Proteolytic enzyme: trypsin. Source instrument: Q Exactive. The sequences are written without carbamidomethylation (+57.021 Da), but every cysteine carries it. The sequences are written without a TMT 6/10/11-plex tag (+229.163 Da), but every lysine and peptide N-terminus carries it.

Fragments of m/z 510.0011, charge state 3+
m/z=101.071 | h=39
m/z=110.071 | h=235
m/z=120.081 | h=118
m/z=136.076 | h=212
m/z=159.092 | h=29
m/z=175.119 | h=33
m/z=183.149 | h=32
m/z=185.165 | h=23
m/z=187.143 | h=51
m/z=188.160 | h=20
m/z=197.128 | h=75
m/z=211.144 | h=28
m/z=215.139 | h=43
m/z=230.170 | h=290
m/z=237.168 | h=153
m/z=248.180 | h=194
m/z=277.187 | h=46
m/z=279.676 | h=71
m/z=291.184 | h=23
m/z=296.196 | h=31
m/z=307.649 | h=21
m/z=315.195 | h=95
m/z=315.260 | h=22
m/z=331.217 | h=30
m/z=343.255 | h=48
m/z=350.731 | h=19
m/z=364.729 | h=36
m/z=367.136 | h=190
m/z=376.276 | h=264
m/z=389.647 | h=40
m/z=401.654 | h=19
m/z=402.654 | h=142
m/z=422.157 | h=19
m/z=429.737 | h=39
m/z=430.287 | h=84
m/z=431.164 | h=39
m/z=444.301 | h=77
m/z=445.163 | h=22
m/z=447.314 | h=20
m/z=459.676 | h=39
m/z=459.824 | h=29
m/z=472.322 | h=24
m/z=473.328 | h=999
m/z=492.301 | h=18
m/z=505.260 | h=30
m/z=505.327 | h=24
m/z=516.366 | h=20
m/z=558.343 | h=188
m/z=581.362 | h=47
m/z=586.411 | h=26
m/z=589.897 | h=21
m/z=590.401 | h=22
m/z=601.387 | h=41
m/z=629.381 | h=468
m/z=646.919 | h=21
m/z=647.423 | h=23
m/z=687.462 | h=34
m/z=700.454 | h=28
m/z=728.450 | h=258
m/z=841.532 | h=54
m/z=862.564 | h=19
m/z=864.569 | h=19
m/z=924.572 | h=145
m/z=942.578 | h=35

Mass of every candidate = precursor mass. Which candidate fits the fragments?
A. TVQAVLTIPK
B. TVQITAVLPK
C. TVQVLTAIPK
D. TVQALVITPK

A = TVQAVLTIPK. How many b and y ions does each candidate match? 12 for A, 8 for B, 8 for C and 9 for D.

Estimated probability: 99%
Labelled peaks:
mz,ion
101.071,imm. Q
183.149,int. IP-CO
187.143,int. LT-CO
197.128,int. LT-H2O
211.144,int. IP
215.139,int. LT
230.170,whole tag
237.168,y2++
331.217,b1
376.276,y1
430.287,b2
473.328,y2
558.343,b3
586.411,y3
601.387,a4
629.381,b4
687.462,y4
700.454,a5
728.450,b5
841.532,b6
924.572,b7-H2O
942.578,b7